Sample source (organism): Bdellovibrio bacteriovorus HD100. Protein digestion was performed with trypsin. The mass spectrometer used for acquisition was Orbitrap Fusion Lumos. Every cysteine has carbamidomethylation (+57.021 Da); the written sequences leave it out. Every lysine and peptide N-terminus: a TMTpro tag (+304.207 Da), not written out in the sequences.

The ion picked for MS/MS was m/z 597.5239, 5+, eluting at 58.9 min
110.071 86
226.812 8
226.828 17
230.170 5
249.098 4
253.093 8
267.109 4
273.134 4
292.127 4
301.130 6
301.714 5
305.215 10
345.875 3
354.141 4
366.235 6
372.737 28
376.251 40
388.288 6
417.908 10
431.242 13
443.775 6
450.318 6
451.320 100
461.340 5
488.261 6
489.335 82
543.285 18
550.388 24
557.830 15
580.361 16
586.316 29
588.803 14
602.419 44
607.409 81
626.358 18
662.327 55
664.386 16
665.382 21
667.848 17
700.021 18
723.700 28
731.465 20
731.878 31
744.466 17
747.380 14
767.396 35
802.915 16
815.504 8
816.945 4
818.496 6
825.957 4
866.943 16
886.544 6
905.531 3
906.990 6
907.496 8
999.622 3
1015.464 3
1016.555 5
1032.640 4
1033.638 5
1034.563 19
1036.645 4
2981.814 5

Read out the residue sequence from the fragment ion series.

The precursor, m/z 597.5239 with charge state 5+, has neutral mass 2982.583 Da.

y series, read from the C-terminus, starting from water plus a proton (19.018):
y1 451.320: +432.302 = K(+304.21)
y2 550.388: +99.068 = V
y3 607.409: +57.021 = G
y4 744.466: +137.057 = H
y5 815.504: +71.038 = A
y6 886.544: +71.040 = A
y7 999.622: +113.078 = L/I
Final y -> MH+: 1983.97 = an unresolved gap

b series, read from the N-terminus, beginning at a proton (1.007):
b1 376.251: +375.244 = A with the terminal +304.21
b2 489.335: +113.084 = L/I
b3 602.419: +113.084 = L/I
b4 731.465: +129.046 = E
b5 818.496: +87.031 = S
b6 905.531: +87.035 = S
b7 1034.563: +129.032 = E

From b 1034.563, y 999.622 and the neutral mass: 950.41 = an unresolved gap

The steps fix ALLESSE(950.41 Da)LAAHGVK, where a mass stands for residues that they leave open. I and L are not distinguished.

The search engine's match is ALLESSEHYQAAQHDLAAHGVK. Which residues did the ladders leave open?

- HYQAAQHD: calculated 950.399, observed 950.41
The whole peptide comes to 2982.581 Da, against 2982.583 measured.

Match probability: 99%
Annotation: H immonium (110.07) | internal EH-H2O (249.10) | internal HD (253.09) | internal EH (267.11) | internal HY-CO (273.13) | internal YQ (292.13) | internal HY (301.13) | cleaved tag (305.22) | internal SEH (354.14) | y4++ (372.74) | b1+ (376.25) | y9+++ (417.91) | y6++ (443.78) | y1+ (451.32) | a2+ (461.34) | b2+ (489.34) | y2+ (550.39) | y8++ (557.83) | b8++ (586.32) | b3+ (602.42) | y3+ (607.41) | y9++ (626.36) | b15+++ (662.33) | b9++ (667.85) | b16+++ (700.02) | b17+++ (723.70) | b4+ (731.47) | b10++ (731.88) | y4+ (744.47) | b18+++ (747.38) | b11++ (767.40) | b12++ (802.92) | y5+ (815.50) | y13-NH3++ (816.95) | b5+ (818.50) | b13++ (866.94) | y6+ (886.54) | b6+ (905.53) | y14++ (906.99) | y14++ iso1 (907.50) | y7+ (999.62) | b7-H2O+ (1016.56) | b7+ (1034.56)